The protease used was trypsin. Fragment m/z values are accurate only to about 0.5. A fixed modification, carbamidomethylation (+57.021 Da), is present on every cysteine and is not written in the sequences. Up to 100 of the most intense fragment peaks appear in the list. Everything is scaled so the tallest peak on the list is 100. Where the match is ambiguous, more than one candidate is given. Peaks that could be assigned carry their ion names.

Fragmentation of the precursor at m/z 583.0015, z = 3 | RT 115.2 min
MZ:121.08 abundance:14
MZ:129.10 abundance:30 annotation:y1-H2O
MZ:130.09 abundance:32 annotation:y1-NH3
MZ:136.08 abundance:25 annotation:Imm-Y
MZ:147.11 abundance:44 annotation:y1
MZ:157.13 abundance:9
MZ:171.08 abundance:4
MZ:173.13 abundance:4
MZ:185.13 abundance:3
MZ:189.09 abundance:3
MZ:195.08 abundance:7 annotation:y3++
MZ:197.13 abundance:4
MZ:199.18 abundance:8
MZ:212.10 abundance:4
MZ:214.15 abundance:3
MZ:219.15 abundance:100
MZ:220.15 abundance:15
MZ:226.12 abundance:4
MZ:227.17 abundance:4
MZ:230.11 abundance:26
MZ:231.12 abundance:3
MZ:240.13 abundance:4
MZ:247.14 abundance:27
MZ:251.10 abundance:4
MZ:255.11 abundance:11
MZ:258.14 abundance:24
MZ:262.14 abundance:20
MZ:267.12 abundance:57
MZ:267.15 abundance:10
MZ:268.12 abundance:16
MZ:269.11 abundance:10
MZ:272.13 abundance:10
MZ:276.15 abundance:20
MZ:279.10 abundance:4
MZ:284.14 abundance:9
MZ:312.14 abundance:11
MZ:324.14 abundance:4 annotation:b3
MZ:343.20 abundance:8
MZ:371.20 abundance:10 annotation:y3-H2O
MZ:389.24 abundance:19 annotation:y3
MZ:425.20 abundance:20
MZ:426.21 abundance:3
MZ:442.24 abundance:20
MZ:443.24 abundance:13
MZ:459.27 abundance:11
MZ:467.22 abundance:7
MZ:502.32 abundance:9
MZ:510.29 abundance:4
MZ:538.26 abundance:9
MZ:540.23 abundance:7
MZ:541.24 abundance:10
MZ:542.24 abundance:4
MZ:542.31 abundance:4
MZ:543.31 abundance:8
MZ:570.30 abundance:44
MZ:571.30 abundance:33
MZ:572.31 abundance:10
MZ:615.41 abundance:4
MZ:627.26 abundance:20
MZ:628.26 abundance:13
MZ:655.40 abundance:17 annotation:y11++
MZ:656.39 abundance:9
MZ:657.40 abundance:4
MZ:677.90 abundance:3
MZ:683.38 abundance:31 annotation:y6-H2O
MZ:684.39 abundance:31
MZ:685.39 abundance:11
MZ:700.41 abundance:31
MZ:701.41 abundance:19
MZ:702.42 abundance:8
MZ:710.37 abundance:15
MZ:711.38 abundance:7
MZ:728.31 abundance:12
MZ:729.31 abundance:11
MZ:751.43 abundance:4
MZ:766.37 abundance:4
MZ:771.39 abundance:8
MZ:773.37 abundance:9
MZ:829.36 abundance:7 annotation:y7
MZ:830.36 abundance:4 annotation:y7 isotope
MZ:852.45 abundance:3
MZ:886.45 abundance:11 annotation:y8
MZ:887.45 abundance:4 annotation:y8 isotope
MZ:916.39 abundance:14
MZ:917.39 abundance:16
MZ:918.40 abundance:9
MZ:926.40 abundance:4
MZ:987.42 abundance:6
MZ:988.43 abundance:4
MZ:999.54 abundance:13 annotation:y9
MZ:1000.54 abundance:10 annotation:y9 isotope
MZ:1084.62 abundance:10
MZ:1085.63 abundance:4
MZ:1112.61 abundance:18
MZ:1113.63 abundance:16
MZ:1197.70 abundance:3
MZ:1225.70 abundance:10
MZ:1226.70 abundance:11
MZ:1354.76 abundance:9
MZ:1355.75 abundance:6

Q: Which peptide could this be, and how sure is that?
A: SVHNYFLGKAIKELK
Probability correct: 95%
Not ruled out: none found

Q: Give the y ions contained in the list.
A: y1, y3, y7, y8, y9 and y11.